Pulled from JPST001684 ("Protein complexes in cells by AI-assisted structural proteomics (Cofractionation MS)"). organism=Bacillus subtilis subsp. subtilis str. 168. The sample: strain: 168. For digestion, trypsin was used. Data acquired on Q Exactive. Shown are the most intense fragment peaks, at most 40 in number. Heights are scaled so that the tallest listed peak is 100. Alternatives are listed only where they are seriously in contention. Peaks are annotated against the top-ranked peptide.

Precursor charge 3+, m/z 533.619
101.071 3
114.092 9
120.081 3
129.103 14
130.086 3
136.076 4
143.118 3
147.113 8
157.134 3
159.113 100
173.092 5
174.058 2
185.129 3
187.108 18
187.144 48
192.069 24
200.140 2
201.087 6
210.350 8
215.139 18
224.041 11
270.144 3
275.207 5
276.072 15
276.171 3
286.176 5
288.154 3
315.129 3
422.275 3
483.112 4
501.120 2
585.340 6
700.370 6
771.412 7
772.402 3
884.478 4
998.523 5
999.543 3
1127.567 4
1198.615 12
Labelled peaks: imm F = 120.081, y1-H2O = 129.103, y1-NH3 = 130.086, imm Y = 136.076, y1 = 147.113, internal-LA-CO = 157.134, a2 = 159.113, internal-AE-CO = 173.092, internal-LA = 185.129, b2 = 187.108, internal-TL-CO = 187.144, internal-AE = 201.087, internal-TL = 215.139, b3-H2O = 270.144, y2 = 275.207, internal-FK = 276.171, internal-TLA = 286.176, b3 = 288.154, internal-AEN = 315.129, y3 = 422.275, y4 = 585.340, y5 = 700.370, y6 = 771.412, y7 = 884.478, y8 = 998.523, y9 = 1127.567, y10 = 1198.615
Sequences that fit:
1. SVTLAENLADYFKK (prob. 0.99)
Calculated monoisotopic mass: 1597.8352 Da; Cleavages seen: 12 of 13; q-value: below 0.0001; Protein: Nucleotide-binding protein YvcJ (yvcJ, O06973); Protein positions: 265-278; Taxon: Bacillus subtilis; Neutral mass: 1597.835 Da